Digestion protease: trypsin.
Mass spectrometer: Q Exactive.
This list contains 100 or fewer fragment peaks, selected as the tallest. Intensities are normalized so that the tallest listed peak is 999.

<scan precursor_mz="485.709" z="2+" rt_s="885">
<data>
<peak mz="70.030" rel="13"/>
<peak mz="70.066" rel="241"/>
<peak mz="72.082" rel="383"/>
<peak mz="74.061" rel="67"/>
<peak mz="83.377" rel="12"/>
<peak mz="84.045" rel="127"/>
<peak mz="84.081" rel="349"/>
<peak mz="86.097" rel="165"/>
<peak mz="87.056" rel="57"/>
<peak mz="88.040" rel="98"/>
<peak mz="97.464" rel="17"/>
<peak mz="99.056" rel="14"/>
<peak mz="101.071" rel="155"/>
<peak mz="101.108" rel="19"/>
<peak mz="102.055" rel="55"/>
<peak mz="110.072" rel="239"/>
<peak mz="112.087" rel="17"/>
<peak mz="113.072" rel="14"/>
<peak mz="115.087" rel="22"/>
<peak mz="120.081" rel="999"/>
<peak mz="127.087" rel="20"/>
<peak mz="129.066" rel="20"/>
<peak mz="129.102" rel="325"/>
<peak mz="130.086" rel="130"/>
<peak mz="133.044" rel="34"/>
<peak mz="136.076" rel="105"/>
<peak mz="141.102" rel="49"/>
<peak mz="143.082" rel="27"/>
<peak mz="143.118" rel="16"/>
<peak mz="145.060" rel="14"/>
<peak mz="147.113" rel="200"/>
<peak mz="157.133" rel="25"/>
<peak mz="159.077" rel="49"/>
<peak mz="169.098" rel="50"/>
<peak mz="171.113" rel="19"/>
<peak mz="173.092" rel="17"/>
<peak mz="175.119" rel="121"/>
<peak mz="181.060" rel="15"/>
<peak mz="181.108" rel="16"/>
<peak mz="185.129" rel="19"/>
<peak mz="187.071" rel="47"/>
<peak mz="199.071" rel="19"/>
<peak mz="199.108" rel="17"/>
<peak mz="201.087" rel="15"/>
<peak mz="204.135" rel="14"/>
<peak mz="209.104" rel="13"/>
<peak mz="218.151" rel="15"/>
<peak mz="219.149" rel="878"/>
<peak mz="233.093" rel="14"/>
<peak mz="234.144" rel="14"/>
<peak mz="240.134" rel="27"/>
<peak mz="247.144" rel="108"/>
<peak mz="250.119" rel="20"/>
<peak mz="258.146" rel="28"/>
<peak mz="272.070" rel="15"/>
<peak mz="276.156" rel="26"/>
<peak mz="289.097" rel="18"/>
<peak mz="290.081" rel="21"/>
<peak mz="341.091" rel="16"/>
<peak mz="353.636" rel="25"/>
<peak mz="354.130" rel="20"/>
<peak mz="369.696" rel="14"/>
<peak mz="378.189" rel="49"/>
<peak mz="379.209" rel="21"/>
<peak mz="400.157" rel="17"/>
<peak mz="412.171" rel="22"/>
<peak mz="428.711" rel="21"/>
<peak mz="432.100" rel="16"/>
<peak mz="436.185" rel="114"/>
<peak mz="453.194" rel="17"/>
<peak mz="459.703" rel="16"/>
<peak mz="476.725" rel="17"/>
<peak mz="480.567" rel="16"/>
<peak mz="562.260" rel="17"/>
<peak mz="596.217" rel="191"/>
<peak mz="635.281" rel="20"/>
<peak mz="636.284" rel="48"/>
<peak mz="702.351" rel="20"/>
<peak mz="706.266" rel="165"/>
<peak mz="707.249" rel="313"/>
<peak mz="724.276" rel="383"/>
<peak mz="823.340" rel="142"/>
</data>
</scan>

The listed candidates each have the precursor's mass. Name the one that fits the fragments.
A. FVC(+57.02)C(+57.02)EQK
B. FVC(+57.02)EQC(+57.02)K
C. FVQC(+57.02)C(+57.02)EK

C fits best.

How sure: secure, 99%
Fragment ions:
m/z 120.081: F immonium
m/z 219.149: a2
m/z 724.276: y5
m/z 72.082: V immonium
m/z 84.081: K-NH3 immonium
m/z 129.102: y1-H2O
m/z 707.249: y5-NH3
m/z 147.113: y1
m/z 596.217: y4
m/z 706.266: y5-H2O
m/z 101.071: Q immonium
m/z 823.340: y6
m/z 130.086: y1-NH3
m/z 84.045: E-H2O immonium
m/z 436.185: y3
m/z 247.144: b2
m/z 102.055: E immonium
m/z 133.044: C(cam) immonium
m/z 258.146: y2-H2O
m/z 276.156: y2
m/z 353.636: y5-H2O^2
m/z 412.171: y6^2
m/z 290.081: internal C(+57.02)E
m/z 354.130: y5-NH3^2
m/z 101.108: K immonium
m/z 289.097: internal QC(+57.02)
m/z 272.070: internal C(+57.02)E-H2O